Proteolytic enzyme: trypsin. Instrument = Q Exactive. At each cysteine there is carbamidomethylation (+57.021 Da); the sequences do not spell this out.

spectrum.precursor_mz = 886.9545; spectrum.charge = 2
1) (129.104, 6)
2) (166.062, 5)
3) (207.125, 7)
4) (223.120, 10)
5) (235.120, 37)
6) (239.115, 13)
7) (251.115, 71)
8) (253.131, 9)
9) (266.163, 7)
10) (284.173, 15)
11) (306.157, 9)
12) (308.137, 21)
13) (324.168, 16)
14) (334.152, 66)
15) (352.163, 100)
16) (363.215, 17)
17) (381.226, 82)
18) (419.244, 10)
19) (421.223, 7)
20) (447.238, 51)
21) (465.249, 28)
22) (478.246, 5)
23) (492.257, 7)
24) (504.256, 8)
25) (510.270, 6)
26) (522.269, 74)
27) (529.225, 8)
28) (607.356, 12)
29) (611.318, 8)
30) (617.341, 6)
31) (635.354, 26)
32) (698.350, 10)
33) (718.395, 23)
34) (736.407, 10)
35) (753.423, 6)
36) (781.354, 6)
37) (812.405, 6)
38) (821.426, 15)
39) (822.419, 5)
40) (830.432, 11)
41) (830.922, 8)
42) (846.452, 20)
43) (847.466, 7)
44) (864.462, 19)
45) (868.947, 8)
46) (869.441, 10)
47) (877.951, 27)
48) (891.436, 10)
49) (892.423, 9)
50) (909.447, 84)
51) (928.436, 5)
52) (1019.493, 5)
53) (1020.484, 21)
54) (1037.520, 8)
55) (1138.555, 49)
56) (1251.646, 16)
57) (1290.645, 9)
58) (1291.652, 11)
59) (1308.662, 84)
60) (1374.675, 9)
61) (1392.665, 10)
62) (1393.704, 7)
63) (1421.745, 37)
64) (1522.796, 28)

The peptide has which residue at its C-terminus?
Lysine, symbol K.

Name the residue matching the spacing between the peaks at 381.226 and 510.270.
They sit 129.044 apart, and that matches glutamate (E) (residue mass 129.043).

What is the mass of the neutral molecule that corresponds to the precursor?
1771.894 Da. Working: subtract the proton mass 1.00728 from the m/z, then multiply by 2.

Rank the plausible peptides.
(+42.01)-AHTLGLTQPNSTEPHK (prob. 0.99)

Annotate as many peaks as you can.
y2	284.173
y3	381.226
y4	510.270
y5	611.318
y6	698.350
y8	909.447
y10	1138.555
y11	1251.646
y12	1308.662
y13	1421.745
y14	1522.796
y15²⁺	830.432
b2	251.115
b3	352.163
b4	465.249
b5	522.269
b6	635.354
b7	736.407
b8	864.462
y1-H2O	129.104
y2-H2O	266.163
y3-H2O	363.215
y4-H2O	492.257
y8-H2O	891.436
y8-NH3	892.423
y9-H2O	1019.493
y9-NH3	1020.484
y12-H2O	1290.645
y15-H2O²⁺	821.426
b3-H2O	334.152
b4-H2O	447.238
b5-H2O	504.256
b6-H2O	617.341
b7-H2O	718.395
b8-H2O	846.452
b13-H2O	1374.675
a2	223.120
a3	324.168
a6	607.356
precursor-H2O²⁺	877.951
int. PH-CO	207.125
int. PH	235.120
int. HT	239.115
int. PNSTE	529.225
y12-H2O iso1	1291.652